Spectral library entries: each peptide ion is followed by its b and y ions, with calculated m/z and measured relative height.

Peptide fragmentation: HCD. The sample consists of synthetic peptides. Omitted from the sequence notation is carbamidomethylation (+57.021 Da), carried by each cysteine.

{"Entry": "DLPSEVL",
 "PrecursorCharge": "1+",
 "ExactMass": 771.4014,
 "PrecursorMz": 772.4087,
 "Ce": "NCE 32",
 "mz_values": [132.102, 229.118, 231.170, 326.171, 360.213, 413.203, 542.246, 544.298],
 "intensity_values": [9, 19, 10, 9, 9, 100, 19, 82],
 "assignment": ["y1", "b2", "y2", "b3", "y3", "b4", "b5", "y5"]}

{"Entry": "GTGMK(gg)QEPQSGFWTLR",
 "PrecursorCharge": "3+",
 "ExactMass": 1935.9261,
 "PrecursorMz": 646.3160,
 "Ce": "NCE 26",
 "mz_values": [159.076, 175.119, 216.098, 288.169, 288.203, 347.138, 361.703, 389.251, 423.692, 433.730, 472.219, 497.759, 536.248, 546.285, 575.330, 579.764, 589.276, 610.807, 674.836, 681.809, 717.335, 722.398, 779.420, 795.905, 846.377, 861.425, 866.452, 881.914, 889.936, 943.430, 994.510, 1071.489, 1091.563, 1215.542, 1220.606],
 "intensity_values": [12, 5, 2, 2, 4, 3, 5, 16, 4, 3, 4, 1, 7, 100, 38, 5, 12, 3, 4, 2, 14, 19, 48, 23, 46, 7, 83, 3, 30, 2, 12, 4, 31, 2, 4],
 "assignment": ["b2", "y1", "b3", "y4 2+", "y2", "b4", "y5 2+", "y3", "b7 2+", "y7 2+", "b8 2+", "y8 2+", "b9 2+", "y9 2+", "y4", "b10 2+", "b5", "y10 2+", "y11 2+", "b12 2+", "b6", "y5", "y6", "y12 2+", "b7", "y13 2+", "y7", "b15 2+", "y14 2+", "b8", "y8", "b9", "y9", "b11", "y10"]}

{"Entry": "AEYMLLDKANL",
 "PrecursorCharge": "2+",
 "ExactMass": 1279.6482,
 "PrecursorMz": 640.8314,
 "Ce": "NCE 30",
 "mz_values": [132.102, 201.087, 246.145, 364.150, 445.277, 495.191, 518.263, 560.304, 608.275, 673.388, 721.359, 786.472, 917.512, 1035.518, 1080.576, 1149.561],
 "intensity_values": [11, 81, 11, 100, 19, 19, 5, 49, 19, 81, 5, 73, 38, 19, 22, 8],
 "assignment": ["y1", "b2", "y2", "b3", "y4", "b4", "b9 2+", "y5", "b5", "y6", "b6", "y7", "y8", "b9", "y9", "b10"]}